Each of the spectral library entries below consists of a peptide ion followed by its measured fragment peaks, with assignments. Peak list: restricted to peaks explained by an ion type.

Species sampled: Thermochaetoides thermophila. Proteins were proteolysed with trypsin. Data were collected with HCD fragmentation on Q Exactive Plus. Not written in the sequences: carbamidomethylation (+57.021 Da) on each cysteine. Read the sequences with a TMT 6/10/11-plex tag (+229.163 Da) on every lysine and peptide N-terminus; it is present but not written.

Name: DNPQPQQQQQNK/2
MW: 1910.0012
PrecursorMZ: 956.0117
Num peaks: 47
226.119 12 internal PQ
230.170 67 whole tag
345.197 50 b(1)
354.178 7 internal QPQ
376.276 29 y(1)
431.245 26 a(2)
442.214 10 b(2)-NH3
459.240 72 b(2)
482.236 5 internal QPQQ
490.319 28 y(2)
556.293 23 b(3)
601.350 6 y(3)-NH3
605.824 5 y(8)-NH3++
610.294 4 internal PQQQQ
614.337 12 y(8)++
618.378 26 y(3)
656.358 43 a(4)
667.325 10 b(4)-NH3
684.352 100 b(4)
726.894 5 y(10)++
729.411 10 y(4)-NH3
738.354 4 internal PQQQQQ
746.438 22 y(4)
857.468 8 y(5)-NH3
874.496 21 y(5)
881.469 6 a(6)
909.464 16 b(6)
947.003 10 precursor-H2O++
947.498 57 precursor-NH3++
985.531 9 y(6)-NH3
1002.556 19 y(6)
1009.524 4 a(7)
1037.523 13 b(7)
1113.588 5 y(7)-NH3
1130.619 6 y(7)
1165.582 8 b(8)
1210.639 19 y(8)-NH3
1227.666 100 y(8)
1293.639 4 b(9)
1338.699 7 y(9)-NH3
1355.721 5 y(9)
1421.696 4 b(10)
1422.695 4 b(10) isotope
1435.747 6 y(10)-NH3
1452.778 20 y(10)
1566.822 4 y(11)
1567.824 4 y(11) isotope
Conf.: 99%

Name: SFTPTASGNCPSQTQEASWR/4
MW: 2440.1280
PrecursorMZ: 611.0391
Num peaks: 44
133.043 13 immonium C(cam)
157.097 6 internal PS-CO
159.092 5 immonium W
167.082 5 internal PS-H2O
171.113 6 internal TP-CO
175.119 12 y(1)
181.097 10 internal TP-H2O
185.092 6 internal PS
199.108 5 internal TP
230.114 5 internal QT
230.170 10 whole tag
259.104 6 internal SGN
295.140 4 internal PSQ-H2O
313.150 5 internal PSQ
317.203 8 b(1)
332.103 4 internal GNC
361.199 8 y(2)
379.683 5 y(6)-H2O++
419.135 4 internal SGNC
436.276 5 a(2)
448.230 13 y(3)
464.271 27 b(2)
519.267 27 y(4)
537.324 10 a(3)
547.309 14 b(3)-H2O
565.319 100 b(3)
586.774 4 y(10)-NH3++
648.311 32 y(5)
745.410 21 b(5)-H2O
759.342 9 y(6)-NH3
763.420 21 b(5)
776.370 25 y(6)
816.450 5 b(6)-H2O
834.461 10 b(6)
877.417 37 y(7)
921.494 4 b(7)
978.503 4 b(8)
988.449 8 y(8)-NH3
1005.477 12 y(8)
1074.536 5 b(9)-H2O
1075.482 5 y(9)-NH3
1092.507 12 y(9)
1171.553 8 y(10)-H2O
1189.562 26 y(10)
Conf.: 99%